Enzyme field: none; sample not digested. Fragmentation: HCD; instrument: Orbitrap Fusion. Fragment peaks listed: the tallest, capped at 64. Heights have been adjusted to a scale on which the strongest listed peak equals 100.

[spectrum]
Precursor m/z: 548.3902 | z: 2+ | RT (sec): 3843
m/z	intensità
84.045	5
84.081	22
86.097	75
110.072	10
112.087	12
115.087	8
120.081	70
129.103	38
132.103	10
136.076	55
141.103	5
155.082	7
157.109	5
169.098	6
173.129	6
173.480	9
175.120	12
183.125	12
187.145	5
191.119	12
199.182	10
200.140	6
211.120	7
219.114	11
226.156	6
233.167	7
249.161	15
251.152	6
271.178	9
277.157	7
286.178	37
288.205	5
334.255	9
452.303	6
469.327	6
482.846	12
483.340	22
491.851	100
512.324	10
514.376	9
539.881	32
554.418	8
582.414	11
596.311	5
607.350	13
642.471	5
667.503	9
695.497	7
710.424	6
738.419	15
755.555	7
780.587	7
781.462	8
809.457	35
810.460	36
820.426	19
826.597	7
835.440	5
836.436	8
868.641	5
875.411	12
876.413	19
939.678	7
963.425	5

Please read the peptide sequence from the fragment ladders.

Precursor neutral mass is 1094.766 Da (m/z 548.3902, charge state 2+).

y ladder as read from the C-terminus, with water plus a proton (19.018) as the base:
y1 132.103: +113.085 = L/I
y2 288.205: +156.102 = R
y4 514.376: +226.171 = perhaps L/I + L/I
y6 755.555: +241.179 = perhaps K + L/I (order unknown)
y7 868.641: +113.086 = L/I
y8 939.678: +71.037 = A
Gap from the last y ion to MH+: 156.10 = R

Reading from the N-terminal end, the b series starts at a proton (1.007):
b 469.327: +468.320 = an unresolved gap
b 582.414: +113.087 = L/I
b 695.497: +113.083 = L/I
Subtracting water and the last b ion from MH+: 382.27 = an unresolved gap

b 469.327 plus y 755.555 differs from the neutral mass plus two protons by 128.10 = K
b 695.497 plus y 288.205 differs from the neutral mass plus two protons by 113.08 = L/I

The peptide in the match is RALKLIIRL, at 1094.765 Da by calculation. Caveat: nothing in these steps tells L from I.

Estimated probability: 99%
Identified fragments: immonium L/I 86.097 | precursor-NH3^2+ 539.881 | immonium K-NH3 84.081 | immonium R-NH3 112.087 | b8^2+ 482.846 | b5 582.414 | y1 132.103 | a6 667.503 | y2-NH3 271.178 | y4 514.376 | a5 554.418 | y6 755.555 | b6 695.497 | b2-NH3 211.120 | y8 939.678 | b4 469.327 | b4-NH3 452.303 | y7 868.641 | y2 288.205